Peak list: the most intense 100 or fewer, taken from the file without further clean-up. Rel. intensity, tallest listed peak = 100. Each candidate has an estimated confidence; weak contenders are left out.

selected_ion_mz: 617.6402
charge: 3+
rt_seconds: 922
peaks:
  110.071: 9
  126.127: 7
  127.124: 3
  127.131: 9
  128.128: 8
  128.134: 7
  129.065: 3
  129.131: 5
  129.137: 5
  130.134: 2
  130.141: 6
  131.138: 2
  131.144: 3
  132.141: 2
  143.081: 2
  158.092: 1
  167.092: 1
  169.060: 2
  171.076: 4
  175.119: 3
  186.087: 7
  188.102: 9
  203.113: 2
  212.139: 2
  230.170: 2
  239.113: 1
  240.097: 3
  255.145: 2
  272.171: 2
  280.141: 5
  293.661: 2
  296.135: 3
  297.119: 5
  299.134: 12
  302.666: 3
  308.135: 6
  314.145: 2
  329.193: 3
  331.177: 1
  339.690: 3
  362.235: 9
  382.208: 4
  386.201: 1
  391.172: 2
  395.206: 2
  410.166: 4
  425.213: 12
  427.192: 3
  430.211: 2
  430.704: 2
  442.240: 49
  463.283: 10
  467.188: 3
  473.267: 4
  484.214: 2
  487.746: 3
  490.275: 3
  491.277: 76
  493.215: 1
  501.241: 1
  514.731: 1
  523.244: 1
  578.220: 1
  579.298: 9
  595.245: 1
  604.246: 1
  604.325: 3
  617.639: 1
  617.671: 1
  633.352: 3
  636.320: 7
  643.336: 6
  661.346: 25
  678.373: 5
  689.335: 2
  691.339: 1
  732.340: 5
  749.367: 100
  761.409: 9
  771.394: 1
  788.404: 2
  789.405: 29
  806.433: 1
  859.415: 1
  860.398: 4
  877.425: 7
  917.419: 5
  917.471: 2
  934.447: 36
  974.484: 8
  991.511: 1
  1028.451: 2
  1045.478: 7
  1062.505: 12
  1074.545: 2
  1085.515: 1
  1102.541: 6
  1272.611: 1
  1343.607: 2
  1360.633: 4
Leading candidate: [TMTpro]-GEP[Oxidation]GQQGQP[Oxidation]GHP[Oxidation]GPR
Confidence: 90%
Alternative assignments: none found
Modified residues: a TMTpro tag on the N-terminus, oxidation on P3, oxidation on P9 and oxidation on P12 | Molecular formula: C70[13C]7H120N24[15N]2O27 | Calculated monoisotopic mass: 1849.8992 Da | Error: -0.2 ppm | Intensity explained: 86% | Cleavages seen: 14 of 14 | Protein's organism: Mus musculus | Neutral mass: 1849.899 Da
Identified fragments: y7 (749.367), b2 (491.277), y4 (442.240), y9 (934.447), b5 (789.405), b4 (661.346), internal-P[Oxidation]GQ (299.134), y4-NH3 (425.213), y10 (1062.505), a2 (463.283), y5 (579.298), immonium H (110.071), tag reporter (127.131), a5 (761.409), b1 (362.235), b7 (974.484), tag reporter (128.128), y8 (877.425), y10-NH3 (1045.478), y6 (636.320), tag reporter (126.127), internal-GQ (186.087), tag reporter (128.134), b8 (1102.541), tag reporter (130.141), b4-H2O (643.336), internal-P[Oxidation]GH (308.135), y7-NH3 (732.340), tag reporter (129.131), y9-NH3 (917.419), tag reporter (129.137), y13 (1360.633), internal-P[Oxidation]G (171.076), y8-NH3 (860.398), b2-H2O (473.267), y3 (329.193), tag reporter (131.144), internal-P[Oxidation]GQQ (427.192), tag reporter (127.124), y1 (175.119), b3 (604.325), a4 (633.352), y2 (272.171), internal-P[Oxidation]GQQG (484.214), tag reporter (131.138), internal-GQQ (314.145), y2-NH3 (255.145), tag reporter (130.134), y8-NH3++ (430.704), b6 (917.471), a8 (1074.545), tag reporter (132.141), y13-NH3 (1343.607), internal-P[Oxidation]G-CO (143.081), b10 (1272.611), y1-NH3 (158.092), b8-NH3 (1085.515), b5-H2O (771.394), p+++ (617.639), y10-NH3++ (523.244)

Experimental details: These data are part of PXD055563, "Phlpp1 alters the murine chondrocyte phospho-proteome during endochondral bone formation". Species of origin: Mus musculus. Sample details: material: chondrocytes; extract: total protein (unenriched); fraction: 10. Enzyme: trypsin. The experiment used Orbitrap Fusion Lumos as its mass spectrometer.